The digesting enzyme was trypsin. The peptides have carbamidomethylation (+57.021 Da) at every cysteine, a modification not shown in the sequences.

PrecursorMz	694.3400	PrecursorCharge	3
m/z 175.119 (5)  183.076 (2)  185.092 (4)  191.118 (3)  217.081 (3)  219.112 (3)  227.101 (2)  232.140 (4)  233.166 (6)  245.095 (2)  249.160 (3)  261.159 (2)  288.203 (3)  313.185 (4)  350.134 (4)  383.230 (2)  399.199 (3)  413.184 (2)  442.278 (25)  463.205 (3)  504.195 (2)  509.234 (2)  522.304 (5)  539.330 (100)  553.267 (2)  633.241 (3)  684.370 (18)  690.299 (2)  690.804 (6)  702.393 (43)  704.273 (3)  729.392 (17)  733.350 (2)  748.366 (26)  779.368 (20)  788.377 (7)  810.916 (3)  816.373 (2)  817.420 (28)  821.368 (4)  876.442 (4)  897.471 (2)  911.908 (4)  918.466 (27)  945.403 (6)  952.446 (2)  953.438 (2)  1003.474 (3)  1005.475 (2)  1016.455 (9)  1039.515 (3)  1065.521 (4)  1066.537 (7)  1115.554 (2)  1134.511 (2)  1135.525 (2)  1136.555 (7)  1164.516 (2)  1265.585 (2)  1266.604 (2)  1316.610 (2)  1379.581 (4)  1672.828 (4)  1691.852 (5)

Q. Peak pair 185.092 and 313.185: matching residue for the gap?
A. Subtraction gives 128.093, which matches the residue mass of lysine (K) (128.095).

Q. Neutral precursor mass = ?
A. Subtract 1.00728 from the m/z and multiply the result by 3: 2079.998 Da.

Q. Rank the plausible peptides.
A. PSKPM[+15.9949]CVEAFTDYPPLGR
How sure: 90%

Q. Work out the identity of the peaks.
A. 175.119 is y1 | 232.140 is y2 | 442.278 is y4 | 539.330 is y5 | 702.393 is y6 | 817.420 is y7 | 918.466 is y8 | 1065.521 is y9 | 1136.555 is y10 | 185.092 is b2 | 313.185 is b3 | 816.373 is b7 | 945.403 is b8 | 1016.455 is b9 | 1379.581 is b12 | 690.299 is b12^2+ | 522.304 is y5-NH3 | 788.377 is a7 | 191.118 is AF-CO internal | 217.081 is TD internal | 219.112 is AF internal | 245.095 is PM[+15.9949] internal | 504.195 is PM[+15.9949]CV internal | 633.241 is PM[+15.9949]CVE internal | 704.273 is PM[+15.9949]CVEA internal

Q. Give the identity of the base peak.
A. What appears at m/z 539.330 is y5, namely the last 5 residues (PPLGR), charge 1+.

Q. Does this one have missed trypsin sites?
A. Zero missed sites.

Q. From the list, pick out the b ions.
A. b2, b3, b7, b8, b9 and b12.